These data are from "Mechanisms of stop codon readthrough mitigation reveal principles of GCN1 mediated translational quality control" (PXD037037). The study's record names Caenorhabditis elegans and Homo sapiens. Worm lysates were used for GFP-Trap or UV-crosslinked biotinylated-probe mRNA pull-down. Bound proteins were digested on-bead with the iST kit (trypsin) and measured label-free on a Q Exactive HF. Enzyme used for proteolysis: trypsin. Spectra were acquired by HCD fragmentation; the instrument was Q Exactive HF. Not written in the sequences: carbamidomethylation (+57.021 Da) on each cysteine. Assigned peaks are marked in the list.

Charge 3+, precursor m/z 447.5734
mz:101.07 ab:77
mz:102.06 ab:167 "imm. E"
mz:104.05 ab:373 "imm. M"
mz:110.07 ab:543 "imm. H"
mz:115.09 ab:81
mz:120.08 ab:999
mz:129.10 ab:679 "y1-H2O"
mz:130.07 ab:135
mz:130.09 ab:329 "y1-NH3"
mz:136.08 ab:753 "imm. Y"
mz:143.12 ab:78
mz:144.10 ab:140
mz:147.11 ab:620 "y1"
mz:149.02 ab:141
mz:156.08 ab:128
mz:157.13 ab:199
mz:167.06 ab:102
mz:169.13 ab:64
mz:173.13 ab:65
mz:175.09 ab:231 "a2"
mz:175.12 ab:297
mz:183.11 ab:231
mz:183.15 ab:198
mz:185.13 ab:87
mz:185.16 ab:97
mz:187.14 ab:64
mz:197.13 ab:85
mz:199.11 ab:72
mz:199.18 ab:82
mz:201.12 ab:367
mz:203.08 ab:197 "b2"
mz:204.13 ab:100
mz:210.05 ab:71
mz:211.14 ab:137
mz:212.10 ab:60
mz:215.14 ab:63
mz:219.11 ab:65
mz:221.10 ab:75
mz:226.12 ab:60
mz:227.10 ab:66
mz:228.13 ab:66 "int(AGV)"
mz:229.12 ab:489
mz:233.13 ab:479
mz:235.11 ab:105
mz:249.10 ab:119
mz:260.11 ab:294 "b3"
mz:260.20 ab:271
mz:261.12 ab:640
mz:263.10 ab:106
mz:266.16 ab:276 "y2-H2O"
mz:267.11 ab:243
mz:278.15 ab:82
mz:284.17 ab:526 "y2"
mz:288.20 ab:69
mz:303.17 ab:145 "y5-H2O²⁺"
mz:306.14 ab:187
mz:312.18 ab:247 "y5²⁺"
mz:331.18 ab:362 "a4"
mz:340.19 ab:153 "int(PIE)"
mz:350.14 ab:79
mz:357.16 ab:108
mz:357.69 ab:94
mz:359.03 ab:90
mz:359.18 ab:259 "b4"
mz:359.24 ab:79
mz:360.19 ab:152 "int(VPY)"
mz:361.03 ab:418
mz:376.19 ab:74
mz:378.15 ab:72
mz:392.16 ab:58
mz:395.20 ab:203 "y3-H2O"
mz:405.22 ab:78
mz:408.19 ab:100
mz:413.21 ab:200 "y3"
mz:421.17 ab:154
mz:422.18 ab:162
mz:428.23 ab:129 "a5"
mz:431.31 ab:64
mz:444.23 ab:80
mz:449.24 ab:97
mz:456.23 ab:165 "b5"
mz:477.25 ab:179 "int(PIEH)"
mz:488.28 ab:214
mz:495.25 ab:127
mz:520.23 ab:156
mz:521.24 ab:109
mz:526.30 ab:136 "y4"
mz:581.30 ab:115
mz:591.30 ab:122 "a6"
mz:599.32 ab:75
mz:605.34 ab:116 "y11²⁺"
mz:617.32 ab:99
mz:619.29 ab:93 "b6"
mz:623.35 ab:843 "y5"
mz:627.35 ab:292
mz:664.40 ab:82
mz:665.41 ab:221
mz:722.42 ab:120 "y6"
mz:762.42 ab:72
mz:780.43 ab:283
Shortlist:
1. MAGVPYVPIEHK, probability 0.99
Formula: C62H97N15O16S | Theoretical neutral mass: 1339.6958 Da | Precursor error: +1.9 ppm | Intensity explained: 44% | Backbone bonds with an ion: 11 of 11 | Protein match: Major facilitator superfamily (MFS) profile domain-containing protein (CELE_K11D9.3, G5EEI9) | Taxon: Caenorhabditis elegans | Measured neutral mass: 1339.698 Da | Order taken from the database: none